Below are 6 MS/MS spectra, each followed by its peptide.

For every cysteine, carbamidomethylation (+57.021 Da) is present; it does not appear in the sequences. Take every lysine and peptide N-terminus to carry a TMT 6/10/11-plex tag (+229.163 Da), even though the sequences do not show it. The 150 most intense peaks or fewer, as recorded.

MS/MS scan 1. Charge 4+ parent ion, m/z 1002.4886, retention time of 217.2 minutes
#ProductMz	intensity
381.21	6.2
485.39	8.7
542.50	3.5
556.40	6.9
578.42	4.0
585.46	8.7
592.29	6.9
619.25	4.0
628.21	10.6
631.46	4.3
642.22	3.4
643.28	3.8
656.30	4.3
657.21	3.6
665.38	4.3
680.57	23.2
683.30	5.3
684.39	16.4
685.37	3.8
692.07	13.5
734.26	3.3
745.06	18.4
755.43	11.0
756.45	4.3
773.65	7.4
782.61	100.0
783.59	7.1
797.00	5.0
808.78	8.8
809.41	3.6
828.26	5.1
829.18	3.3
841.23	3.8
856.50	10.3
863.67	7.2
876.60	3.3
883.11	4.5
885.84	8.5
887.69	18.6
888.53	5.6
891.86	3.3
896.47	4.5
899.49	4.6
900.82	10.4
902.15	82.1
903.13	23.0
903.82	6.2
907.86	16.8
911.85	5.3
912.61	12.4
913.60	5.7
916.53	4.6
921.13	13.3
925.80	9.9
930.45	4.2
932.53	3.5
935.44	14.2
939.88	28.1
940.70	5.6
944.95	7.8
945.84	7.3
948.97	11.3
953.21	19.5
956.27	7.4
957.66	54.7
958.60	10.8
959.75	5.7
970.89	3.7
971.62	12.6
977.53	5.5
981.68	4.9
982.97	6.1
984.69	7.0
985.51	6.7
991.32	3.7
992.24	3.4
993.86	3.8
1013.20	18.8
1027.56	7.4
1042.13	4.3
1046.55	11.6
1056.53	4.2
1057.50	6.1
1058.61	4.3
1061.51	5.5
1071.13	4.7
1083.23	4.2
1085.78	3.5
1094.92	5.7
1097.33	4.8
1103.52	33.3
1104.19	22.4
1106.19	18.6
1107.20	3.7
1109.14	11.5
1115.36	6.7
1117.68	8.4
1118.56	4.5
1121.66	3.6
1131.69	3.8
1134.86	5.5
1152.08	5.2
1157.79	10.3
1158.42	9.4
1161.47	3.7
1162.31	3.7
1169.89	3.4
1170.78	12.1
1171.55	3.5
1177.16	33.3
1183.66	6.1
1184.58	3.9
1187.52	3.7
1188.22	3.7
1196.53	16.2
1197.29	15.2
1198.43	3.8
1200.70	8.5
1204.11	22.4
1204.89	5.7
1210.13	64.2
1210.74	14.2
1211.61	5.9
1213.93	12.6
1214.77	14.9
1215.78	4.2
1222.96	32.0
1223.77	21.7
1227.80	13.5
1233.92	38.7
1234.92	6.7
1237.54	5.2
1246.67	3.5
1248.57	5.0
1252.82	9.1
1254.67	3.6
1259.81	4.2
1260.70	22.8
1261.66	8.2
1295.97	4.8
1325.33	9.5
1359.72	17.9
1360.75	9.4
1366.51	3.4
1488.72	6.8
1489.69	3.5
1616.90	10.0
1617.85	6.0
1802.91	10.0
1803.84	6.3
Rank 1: AALAQATDCEVEQWNSDDPIPSKDLEQGVAGAY
Match probability: 0.99
Runners-up: none close
Modifications: only the fixed ones
Molecular formula: C167[13C]8H270N42[15N]2O61S
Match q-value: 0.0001
From protein: RCG54768, isoform CRA_b (rCG_54768, A6IJ79)
Residues: 28-60
Measured neutral mass: 4005.925 Da
Residues the ladder does not order: A1-L3, N15-D18, P19-I20, P21-E26, Q27-V29, A30-Y33
Peak assignments:
mz,ion
381.21,y4
485.39,b3
556.40,b4
665.38,y7
680.57,b11^2
684.39,b5
685.37,b5 iso1
745.06,b12^2
755.43,b6
756.45,b6 iso1
782.61,y13^2
856.50,b7
887.69,y15^2
902.15,b14^2
971.62,b8
1103.52,y19^2
1117.68,b18^2
1131.69,b9
1196.53,y20^2
1222.96,b20^2
1260.70,b10
1261.66,b10 iso1
1359.72,b11
1360.75,b11 iso1
1488.72,b12
1489.69,b12 iso1
1616.90,b13
1617.85,b13 iso1
1802.91,b14
1803.84,b14 iso1

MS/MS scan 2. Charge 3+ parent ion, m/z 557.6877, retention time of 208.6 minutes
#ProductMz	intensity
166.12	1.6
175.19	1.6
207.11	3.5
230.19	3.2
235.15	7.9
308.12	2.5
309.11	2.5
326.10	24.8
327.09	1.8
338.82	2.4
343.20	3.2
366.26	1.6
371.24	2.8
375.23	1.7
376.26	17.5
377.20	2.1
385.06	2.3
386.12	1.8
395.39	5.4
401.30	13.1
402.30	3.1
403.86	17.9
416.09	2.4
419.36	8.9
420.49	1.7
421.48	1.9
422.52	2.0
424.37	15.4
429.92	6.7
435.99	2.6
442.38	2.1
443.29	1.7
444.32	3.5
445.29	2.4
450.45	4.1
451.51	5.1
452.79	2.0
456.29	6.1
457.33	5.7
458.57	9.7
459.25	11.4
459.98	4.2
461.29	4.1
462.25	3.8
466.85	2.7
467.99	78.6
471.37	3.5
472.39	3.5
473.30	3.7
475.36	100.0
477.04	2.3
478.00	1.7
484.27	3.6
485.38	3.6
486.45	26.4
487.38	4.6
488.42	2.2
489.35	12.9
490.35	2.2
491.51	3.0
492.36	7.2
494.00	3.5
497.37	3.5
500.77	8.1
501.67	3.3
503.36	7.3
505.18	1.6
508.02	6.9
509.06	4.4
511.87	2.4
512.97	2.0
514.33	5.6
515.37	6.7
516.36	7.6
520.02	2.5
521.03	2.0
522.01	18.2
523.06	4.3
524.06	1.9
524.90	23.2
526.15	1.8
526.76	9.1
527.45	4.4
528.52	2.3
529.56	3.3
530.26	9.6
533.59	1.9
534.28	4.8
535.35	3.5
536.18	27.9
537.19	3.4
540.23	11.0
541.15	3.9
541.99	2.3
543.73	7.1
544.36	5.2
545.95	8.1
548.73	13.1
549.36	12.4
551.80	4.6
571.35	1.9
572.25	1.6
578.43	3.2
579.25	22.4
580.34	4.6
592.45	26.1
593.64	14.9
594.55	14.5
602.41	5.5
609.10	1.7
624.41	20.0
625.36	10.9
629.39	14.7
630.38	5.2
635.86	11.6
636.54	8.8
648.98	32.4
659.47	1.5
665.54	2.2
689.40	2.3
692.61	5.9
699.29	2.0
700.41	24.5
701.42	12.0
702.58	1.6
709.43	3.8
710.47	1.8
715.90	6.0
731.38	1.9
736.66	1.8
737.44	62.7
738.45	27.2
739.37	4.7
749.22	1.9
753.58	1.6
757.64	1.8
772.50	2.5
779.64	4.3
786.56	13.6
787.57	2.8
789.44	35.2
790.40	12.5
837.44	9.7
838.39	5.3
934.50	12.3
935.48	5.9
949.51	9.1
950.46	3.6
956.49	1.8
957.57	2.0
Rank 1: ILPALPHAIDLLR
Match probability: 0.99
Runners-up: none close
Modifications: only the fixed ones
Molecular formula: C76[13C]4H136N19[15N]O18
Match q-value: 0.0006
From protein: Gephyrin (Gphn, Q03555)
Residues: 171-183
Measured neutral mass: 1670.041 Da
Residues the ladder does not order: P3-A4, L11-R13
Peak assignments:
mz,ion
343.20,b1
401.30,y3
402.30,y3 iso1
419.36,y7^2
456.29,b2
467.99,y8^2
486.45,b7^2
516.36,y4
522.01,b8^2
624.41,b4
625.36,b4 iso1
629.39,y5
630.38,y5 iso1
635.86,b10^2
700.41,y6
701.42,y6 iso1
737.44,b5
738.45,b5 iso1
837.44,y7
838.39,y7 iso1
934.50,y8
935.48,y8 iso1

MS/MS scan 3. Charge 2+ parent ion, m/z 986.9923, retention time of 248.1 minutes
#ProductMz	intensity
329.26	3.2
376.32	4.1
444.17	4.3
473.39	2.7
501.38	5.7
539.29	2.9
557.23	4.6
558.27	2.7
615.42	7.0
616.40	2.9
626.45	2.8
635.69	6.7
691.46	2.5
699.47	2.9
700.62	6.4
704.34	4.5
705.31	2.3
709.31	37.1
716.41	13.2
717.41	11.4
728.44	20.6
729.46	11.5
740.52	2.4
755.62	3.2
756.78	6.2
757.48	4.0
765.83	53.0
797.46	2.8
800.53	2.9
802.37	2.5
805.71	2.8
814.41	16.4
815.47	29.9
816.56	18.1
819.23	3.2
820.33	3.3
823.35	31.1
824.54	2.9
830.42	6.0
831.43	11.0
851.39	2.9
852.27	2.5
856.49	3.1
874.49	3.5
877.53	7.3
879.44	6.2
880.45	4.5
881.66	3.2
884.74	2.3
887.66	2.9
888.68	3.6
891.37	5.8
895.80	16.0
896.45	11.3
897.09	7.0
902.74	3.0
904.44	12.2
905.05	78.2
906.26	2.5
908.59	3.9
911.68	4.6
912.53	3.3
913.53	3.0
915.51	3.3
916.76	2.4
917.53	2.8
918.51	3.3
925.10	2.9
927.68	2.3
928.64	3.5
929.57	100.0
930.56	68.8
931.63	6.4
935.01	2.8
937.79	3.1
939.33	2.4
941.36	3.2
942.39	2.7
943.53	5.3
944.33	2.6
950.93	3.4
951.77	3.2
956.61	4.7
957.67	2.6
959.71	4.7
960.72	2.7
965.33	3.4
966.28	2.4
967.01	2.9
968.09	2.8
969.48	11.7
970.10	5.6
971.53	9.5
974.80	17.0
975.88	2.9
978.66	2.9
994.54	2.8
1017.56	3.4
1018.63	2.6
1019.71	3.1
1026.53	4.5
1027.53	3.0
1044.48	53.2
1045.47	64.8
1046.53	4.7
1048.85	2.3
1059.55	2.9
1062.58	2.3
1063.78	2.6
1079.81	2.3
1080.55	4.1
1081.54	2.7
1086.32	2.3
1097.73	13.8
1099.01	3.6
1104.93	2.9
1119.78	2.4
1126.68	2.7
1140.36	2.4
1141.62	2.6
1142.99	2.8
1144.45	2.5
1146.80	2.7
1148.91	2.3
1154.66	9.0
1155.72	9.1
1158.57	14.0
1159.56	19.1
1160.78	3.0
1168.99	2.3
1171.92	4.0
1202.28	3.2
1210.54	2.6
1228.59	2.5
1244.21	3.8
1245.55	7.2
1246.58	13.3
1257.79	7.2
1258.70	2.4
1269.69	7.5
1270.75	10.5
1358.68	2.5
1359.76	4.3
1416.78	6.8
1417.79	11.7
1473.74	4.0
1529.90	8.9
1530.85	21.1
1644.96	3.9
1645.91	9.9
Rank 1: ASLNLSNPQDFIDYF
Match probability: 0.99
Runners-up: none close
Modifications: only the fixed ones
Molecular formula: C88[13C]4H134N19[15N]O28
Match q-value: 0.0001
Measured neutral mass: 1971.970 Da
Residues the ladder does not order: A1-L3, P8-Q9, Y14-F15
Peak assignments:
mz,ion
329.26,y2
444.17,y3
473.39,a3
501.38,b3
539.29,y4-H2O
557.23,y4
615.42,b4
616.40,b4 iso1
704.34,y5
705.31,y5 iso1
728.44,b5
729.46,b5 iso1
797.46,b6-H2O
815.47,b6
816.56,b6 iso1
929.57,b7
930.56,b7 iso1
1044.48,y8
1154.66,b9
1158.57,y9
1245.55,y10
1269.69,b10
1358.68,y11
1416.78,b11
1529.90,b12

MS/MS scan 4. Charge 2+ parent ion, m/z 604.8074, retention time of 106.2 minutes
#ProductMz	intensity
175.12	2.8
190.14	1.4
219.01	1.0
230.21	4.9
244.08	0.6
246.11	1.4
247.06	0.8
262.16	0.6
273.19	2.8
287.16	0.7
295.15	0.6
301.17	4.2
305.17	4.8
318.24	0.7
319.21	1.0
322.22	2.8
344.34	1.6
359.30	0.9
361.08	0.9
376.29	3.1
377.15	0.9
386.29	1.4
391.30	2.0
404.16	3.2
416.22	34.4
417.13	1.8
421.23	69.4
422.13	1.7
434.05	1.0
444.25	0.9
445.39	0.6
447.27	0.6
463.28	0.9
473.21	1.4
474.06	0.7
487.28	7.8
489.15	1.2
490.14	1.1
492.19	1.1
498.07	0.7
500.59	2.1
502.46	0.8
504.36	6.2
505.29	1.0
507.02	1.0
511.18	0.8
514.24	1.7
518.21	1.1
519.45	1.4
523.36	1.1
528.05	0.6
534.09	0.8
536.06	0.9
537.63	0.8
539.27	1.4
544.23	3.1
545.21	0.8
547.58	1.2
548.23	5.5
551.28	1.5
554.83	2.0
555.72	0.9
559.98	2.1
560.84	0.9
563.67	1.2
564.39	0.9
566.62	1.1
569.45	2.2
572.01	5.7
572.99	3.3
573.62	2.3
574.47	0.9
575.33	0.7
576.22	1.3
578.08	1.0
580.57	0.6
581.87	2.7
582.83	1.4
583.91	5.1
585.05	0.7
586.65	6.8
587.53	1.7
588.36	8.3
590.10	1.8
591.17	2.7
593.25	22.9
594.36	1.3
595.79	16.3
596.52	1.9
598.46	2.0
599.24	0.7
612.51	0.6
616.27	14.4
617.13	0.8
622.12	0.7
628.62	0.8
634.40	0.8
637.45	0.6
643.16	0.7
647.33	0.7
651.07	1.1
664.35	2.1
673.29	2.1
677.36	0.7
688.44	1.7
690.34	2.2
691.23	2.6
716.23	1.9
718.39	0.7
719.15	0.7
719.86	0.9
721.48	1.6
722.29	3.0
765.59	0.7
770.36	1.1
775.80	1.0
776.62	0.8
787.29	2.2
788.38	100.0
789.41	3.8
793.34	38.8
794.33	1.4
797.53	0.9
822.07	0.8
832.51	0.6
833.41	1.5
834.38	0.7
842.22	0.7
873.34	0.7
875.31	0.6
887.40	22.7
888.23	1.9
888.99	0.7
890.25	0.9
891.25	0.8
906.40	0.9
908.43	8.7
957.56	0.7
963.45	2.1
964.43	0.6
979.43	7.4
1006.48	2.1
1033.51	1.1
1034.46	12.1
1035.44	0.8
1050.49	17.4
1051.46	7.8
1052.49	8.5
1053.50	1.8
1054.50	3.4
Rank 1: ADAEGDVFR
Match probability: 0.99
Runners-up: none close
Modifications: only the fixed ones
Molecular formula: C49[13C]4H82N13[15N]O18
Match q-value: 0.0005
From protein: Methylmalonate-semialdehyde/malonate-semialdehyde dehydrogenase [acylating], mitochondrial (Aldh6a1, Q02253)
Residues: 132-140
Measured neutral mass: 1207.600 Da
Residues the ladder does not order: none
Peak assignments:
mz,ion
175.12,y1
273.19,a1
301.17,b1
305.17,y2-NH3
322.22,y2
404.16,y3-NH3
416.22,b2
417.13,b2 iso1
421.23,y3
422.13,y3 iso1
487.28,b3
588.36,a4
593.25,y5
594.36,y5 iso1
595.79,parent-H2O^2
616.27,b4
617.13,b4 iso1
673.29,b5
722.29,y6
788.38,b6
789.41,b6 iso1
793.34,y7
794.33,y7 iso1
887.40,b7
888.23,b7 iso1
908.43,y8
1006.48,a8
1034.46,b8
1035.44,b8 iso1

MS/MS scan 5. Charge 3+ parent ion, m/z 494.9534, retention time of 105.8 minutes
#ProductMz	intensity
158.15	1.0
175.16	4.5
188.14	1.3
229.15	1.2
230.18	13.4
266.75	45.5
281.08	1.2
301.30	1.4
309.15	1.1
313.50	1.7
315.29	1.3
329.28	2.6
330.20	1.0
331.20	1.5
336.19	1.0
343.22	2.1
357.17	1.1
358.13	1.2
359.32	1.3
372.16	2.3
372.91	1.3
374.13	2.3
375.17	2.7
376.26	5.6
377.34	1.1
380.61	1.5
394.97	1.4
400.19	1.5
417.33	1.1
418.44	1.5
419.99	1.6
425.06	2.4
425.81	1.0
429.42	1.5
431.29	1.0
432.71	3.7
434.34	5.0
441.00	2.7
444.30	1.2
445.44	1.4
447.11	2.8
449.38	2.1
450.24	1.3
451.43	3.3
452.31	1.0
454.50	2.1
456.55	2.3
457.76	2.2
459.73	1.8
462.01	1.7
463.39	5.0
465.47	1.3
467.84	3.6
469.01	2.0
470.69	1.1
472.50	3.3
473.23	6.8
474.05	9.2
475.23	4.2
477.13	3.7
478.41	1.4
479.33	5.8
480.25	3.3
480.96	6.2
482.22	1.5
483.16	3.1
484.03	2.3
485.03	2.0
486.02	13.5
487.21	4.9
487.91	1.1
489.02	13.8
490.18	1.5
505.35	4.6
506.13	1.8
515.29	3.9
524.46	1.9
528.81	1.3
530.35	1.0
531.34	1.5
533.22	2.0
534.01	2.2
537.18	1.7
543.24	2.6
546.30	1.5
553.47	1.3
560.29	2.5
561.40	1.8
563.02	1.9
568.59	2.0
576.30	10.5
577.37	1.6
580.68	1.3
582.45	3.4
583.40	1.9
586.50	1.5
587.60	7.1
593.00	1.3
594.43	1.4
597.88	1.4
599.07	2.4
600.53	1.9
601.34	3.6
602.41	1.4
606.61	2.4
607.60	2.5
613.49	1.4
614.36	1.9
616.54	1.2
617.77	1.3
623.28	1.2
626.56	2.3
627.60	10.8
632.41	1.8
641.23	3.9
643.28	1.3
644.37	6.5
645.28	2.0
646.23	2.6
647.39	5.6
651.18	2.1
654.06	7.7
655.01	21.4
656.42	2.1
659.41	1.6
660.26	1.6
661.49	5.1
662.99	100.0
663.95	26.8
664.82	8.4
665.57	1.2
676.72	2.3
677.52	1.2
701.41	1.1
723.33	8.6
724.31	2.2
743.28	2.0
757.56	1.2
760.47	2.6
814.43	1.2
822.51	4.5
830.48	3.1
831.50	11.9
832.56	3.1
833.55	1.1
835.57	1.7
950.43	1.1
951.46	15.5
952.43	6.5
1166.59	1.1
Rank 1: GMSAFVEKR
Match probability: 0.99
Runners-up: none close
Modifications: only the fixed ones
Molecular formula: C60[13C]8H113N15[15N]2O17S
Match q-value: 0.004
From protein: Enoyl-CoA hydratase, mitochondrial (Echs1, P14604)
Residues: 275-283
Measured neutral mass: 1481.838 Da
Residues the ladder does not order: M2-S3
Peak assignments:
mz,ion
175.16,y1
266.75,y2^2
454.50,y5^2
489.02,parent-H2O^3
505.35,b3
576.30,b4
577.37,b4 iso1
599.07,y8^2
655.01,b8^2
661.49,y3
723.33,b5
724.31,b5 iso1
760.47,y4
822.51,b6
951.46,b7
952.43,b7 iso1

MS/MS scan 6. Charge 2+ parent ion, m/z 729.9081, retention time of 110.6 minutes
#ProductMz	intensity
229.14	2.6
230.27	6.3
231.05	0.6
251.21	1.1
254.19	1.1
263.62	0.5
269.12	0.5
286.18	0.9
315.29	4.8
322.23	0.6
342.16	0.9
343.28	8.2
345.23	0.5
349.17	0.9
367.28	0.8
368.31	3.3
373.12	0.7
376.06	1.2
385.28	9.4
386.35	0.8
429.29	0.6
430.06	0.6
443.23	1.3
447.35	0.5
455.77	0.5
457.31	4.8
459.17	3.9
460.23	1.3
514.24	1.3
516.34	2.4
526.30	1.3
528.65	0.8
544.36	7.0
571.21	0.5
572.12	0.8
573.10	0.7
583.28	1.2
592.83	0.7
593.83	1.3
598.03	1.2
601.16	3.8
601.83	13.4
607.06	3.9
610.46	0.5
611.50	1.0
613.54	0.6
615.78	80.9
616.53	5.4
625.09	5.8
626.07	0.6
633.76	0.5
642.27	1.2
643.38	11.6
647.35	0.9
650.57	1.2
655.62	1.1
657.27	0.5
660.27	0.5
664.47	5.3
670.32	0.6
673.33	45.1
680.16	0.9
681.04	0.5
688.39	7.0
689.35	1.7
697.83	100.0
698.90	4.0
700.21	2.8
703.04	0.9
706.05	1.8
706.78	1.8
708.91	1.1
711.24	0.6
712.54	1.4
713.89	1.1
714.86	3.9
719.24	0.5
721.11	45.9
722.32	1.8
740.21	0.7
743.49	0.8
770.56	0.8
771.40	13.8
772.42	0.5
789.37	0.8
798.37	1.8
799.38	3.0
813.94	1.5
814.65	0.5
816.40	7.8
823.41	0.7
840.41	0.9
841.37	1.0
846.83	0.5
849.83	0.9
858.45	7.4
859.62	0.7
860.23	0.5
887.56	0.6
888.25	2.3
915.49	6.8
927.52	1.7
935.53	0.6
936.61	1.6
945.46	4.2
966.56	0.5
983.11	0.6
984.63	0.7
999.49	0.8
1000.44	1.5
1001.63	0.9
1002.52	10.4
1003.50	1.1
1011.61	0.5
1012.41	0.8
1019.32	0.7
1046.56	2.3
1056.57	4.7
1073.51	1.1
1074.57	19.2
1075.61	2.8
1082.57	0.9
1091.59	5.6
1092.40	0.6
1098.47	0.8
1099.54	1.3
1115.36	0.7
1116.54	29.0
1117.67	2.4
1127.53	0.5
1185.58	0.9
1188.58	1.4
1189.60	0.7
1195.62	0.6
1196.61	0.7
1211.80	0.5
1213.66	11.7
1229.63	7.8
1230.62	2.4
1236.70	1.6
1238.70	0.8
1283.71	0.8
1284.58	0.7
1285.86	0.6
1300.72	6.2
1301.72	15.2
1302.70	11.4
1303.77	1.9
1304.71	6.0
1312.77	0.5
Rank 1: LNSVQSSERPL
Match probability: 0.99
Runners-up: none close
Modifications: only the fixed ones
Molecular formula: C59[13C]4H108N17[15N]O21
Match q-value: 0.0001
From protein: Fatty acid synthase (Fasn, P12785)
Residues: 2228-2238
Measured neutral mass: 1457.802 Da
Residues the ladder does not order: P10-L11
Peak assignments:
mz,ion
229.14,y2
315.29,a1
343.28,b1
368.31,y3-NH3
385.28,y3
386.35,y3 iso1
457.31,b2
516.34,a3
544.36,b3
615.78,b9^2
643.38,b4
688.39,y6
689.35,y6 iso1
721.11,parent-H2O^2
771.40,b5
772.42,b5 iso1
799.38,y7-NH3
816.40,y7
858.45,b6
859.62,b6 iso1
915.49,y8
945.46,b7
1002.52,y9
1003.50,y9 iso1
1046.56,a8
1056.57,b8-H2O
1074.57,b8
1075.61,b8 iso1
1116.54,y10
1117.67,y10 iso1
1213.66,b9-NH3
1230.62,b9

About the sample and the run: Sample species: Rattus norvegicus. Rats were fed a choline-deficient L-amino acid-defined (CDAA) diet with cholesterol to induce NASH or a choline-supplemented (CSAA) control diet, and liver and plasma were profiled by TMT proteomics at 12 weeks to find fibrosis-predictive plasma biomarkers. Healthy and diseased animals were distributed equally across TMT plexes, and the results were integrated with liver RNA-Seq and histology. Peptides were produced with trypsin as the protease. The fragmentation method was CID, and the measurements were made on Orbitrap Fusion Lumos. Low-resolution MS/MS; allow 0.5 m/z on fragment masses.